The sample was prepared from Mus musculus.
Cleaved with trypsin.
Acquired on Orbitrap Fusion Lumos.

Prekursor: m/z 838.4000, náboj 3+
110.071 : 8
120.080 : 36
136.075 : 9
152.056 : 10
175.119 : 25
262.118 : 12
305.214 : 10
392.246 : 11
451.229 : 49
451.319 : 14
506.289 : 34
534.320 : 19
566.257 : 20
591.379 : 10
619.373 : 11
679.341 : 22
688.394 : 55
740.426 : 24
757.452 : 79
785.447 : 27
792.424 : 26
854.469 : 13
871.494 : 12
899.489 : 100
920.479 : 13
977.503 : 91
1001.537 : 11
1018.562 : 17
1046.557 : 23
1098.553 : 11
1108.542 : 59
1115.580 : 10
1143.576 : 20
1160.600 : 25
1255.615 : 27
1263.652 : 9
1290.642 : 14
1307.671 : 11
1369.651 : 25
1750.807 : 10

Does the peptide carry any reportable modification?
Yes, it is modified: a TMTpro tag on the N-terminus and phosphorylation on S4.

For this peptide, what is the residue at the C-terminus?
Arginine, R.

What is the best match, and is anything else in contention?
- (tmtpro)-SNIS(ph)PNFNFMGQLLDFER (0.99)

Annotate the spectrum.
b_6-H3PO4+ (899.489); y_8+ (977.503); y_9+ (1108.542); b_4-H3PO4+ (688.394); y_3+ (451.229); imm F (120.080); b_2+ (506.289); b_5-H3PO4+ (785.447); y_10+ (1255.615); y_6+ (792.424); y_1+ (175.119); b_8-H3PO4+ (1160.600); y_11+ (1369.651); b_7-H3PO4+ (1046.557); y_5+ (679.341); y_4+ (566.257); y_7+ (920.479); internal NF (262.118); b_9-H3PO4+ (1307.671); b_1+ (392.246); b_3+ (619.373); a_3+ (591.379); whole tag (305.214)

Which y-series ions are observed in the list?
y1, y3, y4, y5, y6, y7, y8, y9, y10 and y11.

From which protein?
Dual specificity protein phosphatase 7 (Dusp7, Q91Z46), residues 369 to 386; the same sequence is also encoded elsewhere (other genes: 3).

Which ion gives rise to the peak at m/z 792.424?
m/z 792.424 is assigned as y_6+, that is, the last 6 residues (LLDFER), charge 1+.